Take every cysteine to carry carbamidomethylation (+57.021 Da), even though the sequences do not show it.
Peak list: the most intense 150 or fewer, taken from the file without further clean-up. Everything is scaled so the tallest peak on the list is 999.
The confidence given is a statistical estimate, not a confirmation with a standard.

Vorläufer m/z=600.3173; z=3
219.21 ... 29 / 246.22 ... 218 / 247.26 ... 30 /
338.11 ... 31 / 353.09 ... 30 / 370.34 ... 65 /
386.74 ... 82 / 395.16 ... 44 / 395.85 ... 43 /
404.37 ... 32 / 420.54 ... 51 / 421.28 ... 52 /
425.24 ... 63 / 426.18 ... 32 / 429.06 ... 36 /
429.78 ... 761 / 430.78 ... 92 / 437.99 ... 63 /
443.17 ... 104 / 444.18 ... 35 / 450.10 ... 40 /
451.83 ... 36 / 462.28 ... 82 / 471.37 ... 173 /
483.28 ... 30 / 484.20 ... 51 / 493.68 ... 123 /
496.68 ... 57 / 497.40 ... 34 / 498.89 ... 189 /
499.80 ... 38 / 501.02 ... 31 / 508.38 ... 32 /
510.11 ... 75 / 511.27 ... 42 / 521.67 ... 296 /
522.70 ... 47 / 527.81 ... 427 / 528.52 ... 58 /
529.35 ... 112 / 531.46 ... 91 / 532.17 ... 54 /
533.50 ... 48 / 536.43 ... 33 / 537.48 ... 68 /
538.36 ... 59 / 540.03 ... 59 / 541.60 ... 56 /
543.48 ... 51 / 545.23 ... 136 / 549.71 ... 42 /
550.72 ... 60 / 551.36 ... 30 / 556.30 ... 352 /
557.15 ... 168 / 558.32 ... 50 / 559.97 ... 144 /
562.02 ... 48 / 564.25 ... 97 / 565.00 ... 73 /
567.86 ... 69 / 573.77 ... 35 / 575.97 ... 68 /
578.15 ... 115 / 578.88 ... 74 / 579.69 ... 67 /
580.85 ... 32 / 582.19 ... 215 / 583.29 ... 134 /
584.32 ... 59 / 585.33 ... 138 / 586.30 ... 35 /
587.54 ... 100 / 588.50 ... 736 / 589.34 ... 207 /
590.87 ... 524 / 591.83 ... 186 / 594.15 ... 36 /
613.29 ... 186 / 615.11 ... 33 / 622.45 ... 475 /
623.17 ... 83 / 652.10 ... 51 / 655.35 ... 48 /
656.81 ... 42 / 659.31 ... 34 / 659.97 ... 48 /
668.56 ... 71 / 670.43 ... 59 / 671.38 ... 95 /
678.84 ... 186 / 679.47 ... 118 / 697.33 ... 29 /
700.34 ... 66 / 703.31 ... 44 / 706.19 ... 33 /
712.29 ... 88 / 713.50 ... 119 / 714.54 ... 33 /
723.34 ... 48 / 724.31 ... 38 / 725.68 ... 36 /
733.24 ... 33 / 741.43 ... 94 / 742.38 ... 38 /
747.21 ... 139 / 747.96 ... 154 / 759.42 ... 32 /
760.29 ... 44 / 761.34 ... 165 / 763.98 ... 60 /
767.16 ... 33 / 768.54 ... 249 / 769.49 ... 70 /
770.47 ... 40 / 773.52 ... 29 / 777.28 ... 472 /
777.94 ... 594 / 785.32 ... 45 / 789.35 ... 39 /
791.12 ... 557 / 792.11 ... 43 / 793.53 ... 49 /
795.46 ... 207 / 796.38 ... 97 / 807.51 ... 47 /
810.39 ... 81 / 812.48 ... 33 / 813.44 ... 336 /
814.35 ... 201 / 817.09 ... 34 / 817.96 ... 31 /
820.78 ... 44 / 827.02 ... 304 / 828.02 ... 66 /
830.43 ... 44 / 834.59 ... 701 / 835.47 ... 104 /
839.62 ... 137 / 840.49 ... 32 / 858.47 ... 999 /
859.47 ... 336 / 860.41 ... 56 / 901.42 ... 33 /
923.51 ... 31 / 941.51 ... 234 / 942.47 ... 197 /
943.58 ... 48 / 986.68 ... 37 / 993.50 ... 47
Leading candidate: MSSHIGSLKPGDTLEVK
ID confidence: confident
PTMs: none
Formula: C77H131N21O26S
Theoretical neutral mass: 1797.9295 Da
Bond coverage: 13 of 16
From protein: NADH-cytochrome b5 reductase (KP509_30G022700, A0A8T2R0T0)
Location: 167-183
Protein's organism: Ceratopteris richardii
Order not fixed by the main ion series: G11-D12, T13-E15
Annotated peaks:
246.22  y2+
429.78  y8++
443.17  b4+
444.18  b4+ iso1
462.28  b9-H2O++
471.37  b9++ or y4-NH3+
498.89  y14+++
527.81  y15+++
556.30  b5+
557.15  b5+ iso1
589.34  y5+
613.29  b6+
622.45  y12++
678.84  y13++
700.34  b7+
761.34  y7+
768.54  b15-H2O++
777.28  b15++
791.12  y15++
813.44  b8+
814.35  b8+ iso1
827.02  b16++
834.59  y16++
858.47  y8+
859.47  y8+ iso1
941.51  b9+

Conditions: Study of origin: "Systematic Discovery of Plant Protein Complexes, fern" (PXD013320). Biological source: Ceratopteris richardii. Sample details: run type: fraction series; material: frond extract; extract: native extract, size exclusion chromatography. Proteolysis: trypsin. Data were collected on Orbitrap Fusion. Low-resolution MS/MS; allow 0.5 m/z on fragment masses.